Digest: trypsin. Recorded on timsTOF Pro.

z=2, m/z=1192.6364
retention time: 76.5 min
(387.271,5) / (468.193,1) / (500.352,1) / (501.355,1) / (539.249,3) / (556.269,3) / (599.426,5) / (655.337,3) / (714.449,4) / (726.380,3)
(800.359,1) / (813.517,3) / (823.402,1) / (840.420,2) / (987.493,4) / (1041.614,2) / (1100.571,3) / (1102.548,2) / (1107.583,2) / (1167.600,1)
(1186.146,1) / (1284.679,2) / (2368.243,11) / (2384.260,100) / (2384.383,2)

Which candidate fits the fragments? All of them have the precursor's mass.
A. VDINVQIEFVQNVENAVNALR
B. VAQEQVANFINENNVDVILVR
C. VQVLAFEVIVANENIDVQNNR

B, which is VAQEQVANFINENNVDVILVR. Matches among the b and y ions: 0 for A, 14 for B and 0 for C.

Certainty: 0.99
Annotation:
* 387.271 = y3
* 500.352 = y4
* 539.249 = b5-17
* 556.269 = b5
* 599.426 = y5
* 655.337 = b6
* 714.449 = y6
* 726.380 = b7
* 813.517 = y7
* 823.402 = b8-17
* 840.420 = b8
* 987.493 = b9
* 1041.614 = y9
* 1100.571 = b10
* 1107.583 = y19^2
* 1284.679 = y11
* 2384.260 = p